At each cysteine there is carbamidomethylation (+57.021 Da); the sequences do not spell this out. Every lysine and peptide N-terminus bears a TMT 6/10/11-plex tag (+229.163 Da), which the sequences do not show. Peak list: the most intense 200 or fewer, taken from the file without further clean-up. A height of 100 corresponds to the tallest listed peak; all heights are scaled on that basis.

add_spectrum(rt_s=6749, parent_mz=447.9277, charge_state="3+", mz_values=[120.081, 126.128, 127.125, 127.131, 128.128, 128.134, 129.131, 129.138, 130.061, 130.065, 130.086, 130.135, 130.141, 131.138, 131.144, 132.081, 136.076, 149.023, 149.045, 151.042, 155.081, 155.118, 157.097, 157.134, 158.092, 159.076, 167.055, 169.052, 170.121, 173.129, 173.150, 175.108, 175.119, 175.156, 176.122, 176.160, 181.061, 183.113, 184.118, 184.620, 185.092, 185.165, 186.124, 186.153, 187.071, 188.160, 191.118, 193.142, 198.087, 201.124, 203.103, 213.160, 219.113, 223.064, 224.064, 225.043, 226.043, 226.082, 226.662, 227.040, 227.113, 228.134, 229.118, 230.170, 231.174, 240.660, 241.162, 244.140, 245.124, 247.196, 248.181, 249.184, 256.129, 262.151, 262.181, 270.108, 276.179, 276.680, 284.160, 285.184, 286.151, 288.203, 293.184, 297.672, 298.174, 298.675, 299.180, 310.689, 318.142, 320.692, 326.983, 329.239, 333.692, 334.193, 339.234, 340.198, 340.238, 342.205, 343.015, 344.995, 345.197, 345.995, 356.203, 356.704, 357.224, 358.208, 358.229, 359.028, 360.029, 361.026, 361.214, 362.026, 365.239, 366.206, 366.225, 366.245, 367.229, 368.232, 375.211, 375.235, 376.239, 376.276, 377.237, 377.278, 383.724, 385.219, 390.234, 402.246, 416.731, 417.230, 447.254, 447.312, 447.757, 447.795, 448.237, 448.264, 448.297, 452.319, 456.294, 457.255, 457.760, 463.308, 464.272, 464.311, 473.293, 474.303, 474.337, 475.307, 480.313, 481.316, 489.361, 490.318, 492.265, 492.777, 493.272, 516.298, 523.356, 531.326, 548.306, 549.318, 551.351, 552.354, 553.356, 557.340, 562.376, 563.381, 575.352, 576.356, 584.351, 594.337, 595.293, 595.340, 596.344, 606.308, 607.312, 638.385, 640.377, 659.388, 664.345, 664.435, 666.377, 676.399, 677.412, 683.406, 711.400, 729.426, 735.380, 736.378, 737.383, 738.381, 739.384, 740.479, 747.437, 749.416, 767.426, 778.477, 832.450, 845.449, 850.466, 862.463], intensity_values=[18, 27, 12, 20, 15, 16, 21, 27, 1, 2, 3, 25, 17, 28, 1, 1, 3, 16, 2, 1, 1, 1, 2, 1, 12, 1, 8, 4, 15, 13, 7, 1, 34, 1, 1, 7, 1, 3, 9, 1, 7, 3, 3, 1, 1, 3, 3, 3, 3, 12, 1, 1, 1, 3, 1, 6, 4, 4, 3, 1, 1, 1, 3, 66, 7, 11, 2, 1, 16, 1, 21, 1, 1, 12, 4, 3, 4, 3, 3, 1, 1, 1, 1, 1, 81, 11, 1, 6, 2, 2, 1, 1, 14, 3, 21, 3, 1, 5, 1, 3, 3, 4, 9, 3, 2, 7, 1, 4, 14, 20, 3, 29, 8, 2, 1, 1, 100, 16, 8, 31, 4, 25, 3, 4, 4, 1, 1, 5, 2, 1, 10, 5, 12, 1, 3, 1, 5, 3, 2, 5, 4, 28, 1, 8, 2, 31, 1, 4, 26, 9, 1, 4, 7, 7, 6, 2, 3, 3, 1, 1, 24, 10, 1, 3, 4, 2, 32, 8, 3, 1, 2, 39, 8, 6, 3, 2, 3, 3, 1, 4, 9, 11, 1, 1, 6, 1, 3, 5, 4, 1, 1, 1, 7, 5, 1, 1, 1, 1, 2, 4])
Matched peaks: 126.128 (reporter ion) | 127.125 (reporter ion) | 127.131 (reporter ion) | 128.128 (reporter ion) | 128.134 (reporter ion) | 129.131 (reporter ion) | 129.138 (reporter ion) | 130.135 (reporter ion) | 130.141 (reporter ion) | 131.138 (reporter ion) | 131.144 (reporter ion) | 184.118 (b1^2) | 184.620 (b1^2 M+1) | 230.170 (whole tag) | 231.174 (whole tag M+1) | 240.660 (b2^2) | 241.162 (b2^2 M+1) | 298.174 (b3^2) | 298.675 (b3^2 M+1) | 339.234 (a1) | 340.238 (a1 M+1) | 367.229 (b1) | 368.232 (b1 M+1) | 376.276 (y1) | 377.278 (y1 M+1) | 452.319 (a2) | 480.313 (b2) | 481.316 (b2 M+1) | 489.361 (y2) | 595.340 (b3) | 596.344 (b3 M+1) | 845.449 (y5-NH3)
Peptide: HLDEEIK (speculative)
Neutral mass: 1340.761 Da

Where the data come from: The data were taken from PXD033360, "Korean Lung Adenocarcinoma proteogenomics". The sample originates from Homo sapiens. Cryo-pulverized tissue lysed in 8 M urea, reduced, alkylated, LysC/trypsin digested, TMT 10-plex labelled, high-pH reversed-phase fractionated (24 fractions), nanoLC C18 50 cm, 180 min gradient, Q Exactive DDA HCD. Sample conditions: material: lung tissue; clinical group: never-smoker lung adenocarcinoma without EGFR or ALK alteration; extract: tryptic peptides, high-pH reversed-phase fraction, global proteome; fraction: 20. The peptides come from proteins digested with trypsin. The instrument in this experiment was Q Exactive; ions were fragmented by HCD.